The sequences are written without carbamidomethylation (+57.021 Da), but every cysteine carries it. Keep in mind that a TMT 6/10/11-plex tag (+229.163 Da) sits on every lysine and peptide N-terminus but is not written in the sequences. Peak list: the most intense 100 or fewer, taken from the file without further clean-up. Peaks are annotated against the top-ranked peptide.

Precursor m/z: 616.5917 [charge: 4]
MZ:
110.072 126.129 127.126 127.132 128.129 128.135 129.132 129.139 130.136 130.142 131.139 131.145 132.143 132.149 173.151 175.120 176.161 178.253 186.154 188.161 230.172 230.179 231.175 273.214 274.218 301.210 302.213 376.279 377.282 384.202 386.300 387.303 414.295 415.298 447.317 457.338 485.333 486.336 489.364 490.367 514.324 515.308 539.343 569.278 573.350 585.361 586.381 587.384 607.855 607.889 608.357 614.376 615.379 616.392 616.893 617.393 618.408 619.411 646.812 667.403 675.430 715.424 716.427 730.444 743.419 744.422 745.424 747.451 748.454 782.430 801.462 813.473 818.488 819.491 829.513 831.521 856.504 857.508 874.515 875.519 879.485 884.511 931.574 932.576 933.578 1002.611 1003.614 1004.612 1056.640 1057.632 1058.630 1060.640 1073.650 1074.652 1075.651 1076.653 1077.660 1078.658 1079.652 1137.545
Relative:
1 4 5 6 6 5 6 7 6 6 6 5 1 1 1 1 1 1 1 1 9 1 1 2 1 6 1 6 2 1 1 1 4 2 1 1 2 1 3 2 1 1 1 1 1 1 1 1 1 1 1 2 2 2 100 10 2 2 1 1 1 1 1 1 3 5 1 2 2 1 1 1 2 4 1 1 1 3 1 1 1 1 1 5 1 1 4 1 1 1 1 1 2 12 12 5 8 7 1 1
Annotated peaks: 376.279 -> y1+ +K; 447.317 -> y2+ +A; 675.430 -> y4+ +DL; 831.521 -> y6+ +GV; 301.210 -> b1+ +A; 515.308 -> b3+ +VD; 384.202 -> b5++ +HD; 646.812 -> b10++; 1137.545 -> b9-H2O+; 569.278 -> b9-H2O++; 273.214 -> a1+; 110.072 -> immonium H; 230.172 -> intact tag; 126.129 -> tag reporter; 127.126 -> tag reporter; 127.132 -> tag reporter; 128.129 -> tag reporter; 128.135 -> tag reporter; 129.132 -> tag reporter; 129.139 -> tag reporter; 130.136 -> tag reporter; 130.142 -> tag reporter; 131.139 -> tag reporter; 131.145 -> tag reporter; 132.143 -> tag reporter isotope; 132.149 -> tag reporter isotope; 231.175 -> intact tag isotope; 274.218 -> a1+ isotope; 302.213 -> b1+ isotope; 377.282 -> y1+ isotope
Putative IDs:
- AVDHDTEGTHVQIGVDLAK, 0.90
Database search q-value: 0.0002; From protein: Ribonuclease Y (rny, Q24W62); Residues: 377-395; Taxon: Desulfitobacterium hafniense; Order taken from the database: V2-D3, H4-D5, T6-H10, V11-I13, G14-V15, D16-L17

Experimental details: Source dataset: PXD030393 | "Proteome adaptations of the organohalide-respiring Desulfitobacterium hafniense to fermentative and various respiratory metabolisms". This one is from Desulfitobacterium hafniense DCB-2. Sample details: strain: DCB-2; material: cells; extract: OFF-Gel peptide fraction; fraction: 01. The protein sample was treated with trypsin for digestion. Acquisition: HCD on Orbitrap Fusion Lumos.